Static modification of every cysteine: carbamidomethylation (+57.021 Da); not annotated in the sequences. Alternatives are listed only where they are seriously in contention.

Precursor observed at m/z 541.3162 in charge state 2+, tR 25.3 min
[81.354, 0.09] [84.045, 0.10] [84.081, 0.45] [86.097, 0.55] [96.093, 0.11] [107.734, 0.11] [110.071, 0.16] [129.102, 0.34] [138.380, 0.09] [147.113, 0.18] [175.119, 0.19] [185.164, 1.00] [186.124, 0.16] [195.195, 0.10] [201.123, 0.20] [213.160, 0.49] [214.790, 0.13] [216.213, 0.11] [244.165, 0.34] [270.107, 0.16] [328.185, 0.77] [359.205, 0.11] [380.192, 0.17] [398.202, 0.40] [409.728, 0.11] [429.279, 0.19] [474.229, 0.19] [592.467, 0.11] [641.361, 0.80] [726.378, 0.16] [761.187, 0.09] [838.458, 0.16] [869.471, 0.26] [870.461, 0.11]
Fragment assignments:
m/z 84.08: imm. K-NH3
m/z 86.10: imm. L/I
m/z 129.10: y1-H2O
m/z 147.11: y1
m/z 185.16: a2
m/z 186.12: GK internal
m/z 213.16: b2
m/z 244.17: y2
m/z 270.11: PDG internal
m/z 328.19: b3
m/z 398.20: PDGK internal
m/z 429.28: y4
m/z 641.36: y6
m/z 838.46: b8
m/z 869.47: y8
Candidate: VLDIPDGKPK
Confidence: very high, 99%
Modifications: none
Chemical formula: C49H84N12O15
Precursor error: -0.1 ppm
Explained intensity: 72%
From protein: CENP-V/GFA domain-containing protein (ASPBRDRAFT_51451, A0A1L9UVM2)
Location: 179-188
Precursor neutral mass: 1080.618 Da
Order not fixed by the main ion series: V1-L2, P5-D6, G7-K8

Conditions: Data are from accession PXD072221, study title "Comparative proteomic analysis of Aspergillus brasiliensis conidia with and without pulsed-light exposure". Organism: Aspergillus brasiliensis CBS 101740. Recorded for this sample: strain: CBS 101740; material: conidia; treatment: pulsed light; dose: 1.24 J/cm2. The proteins were cleaved with trypsin. The instrument used was Q Exactive HF.